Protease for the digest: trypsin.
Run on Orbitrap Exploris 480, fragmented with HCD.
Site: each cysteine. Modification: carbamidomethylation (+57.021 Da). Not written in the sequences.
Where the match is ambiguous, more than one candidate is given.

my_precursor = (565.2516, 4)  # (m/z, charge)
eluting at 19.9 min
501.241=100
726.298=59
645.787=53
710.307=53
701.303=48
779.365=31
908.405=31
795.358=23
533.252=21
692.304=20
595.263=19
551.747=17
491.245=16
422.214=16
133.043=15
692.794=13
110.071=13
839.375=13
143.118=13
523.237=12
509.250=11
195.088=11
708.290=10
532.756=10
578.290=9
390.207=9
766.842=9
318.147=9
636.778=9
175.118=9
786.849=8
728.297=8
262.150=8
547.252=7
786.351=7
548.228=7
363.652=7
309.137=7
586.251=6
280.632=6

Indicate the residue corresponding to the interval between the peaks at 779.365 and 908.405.
The separation is 129.040, consistent with glutamate (E) at residue mass 129.043.

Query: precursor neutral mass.
2256.977 Da, which is the difference m/z − 1.00728 multiplied by 4.

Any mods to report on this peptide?
The answer is no.

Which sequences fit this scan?
1. GHGGLSCGLETSGHESNSTQSR (99%)

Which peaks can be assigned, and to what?
imm. H = 110.07 | imm. C(cam) = 133.04 | y1 = 175.12 | b2 = 195.09 | y2 = 262.15 | b8++ = 363.65 | y3 = 390.21 | b5 = 422.21 | b6 = 509.25 | y9++ = 523.24 | y10++ = 551.75 | y5 = 578.29 | y11-H2O++ = 586.25 | y11++ = 595.26 | y12-H2O++ = 636.78 | y12++ = 645.79 | y13-H2O++ = 701.30 | b8-H2O = 708.29 | y13++ = 710.31 | b8 = 726.30 | y14++ = 766.84 | y7 = 779.37 | y15-H2O++ = 786.35 | y15-NH3++ = 786.85 | y15++ = 795.36 | b9 = 839.38 | y8 = 908.41

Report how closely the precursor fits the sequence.
Calculated m/z 565.2517 implies an error of -0.2 ppm.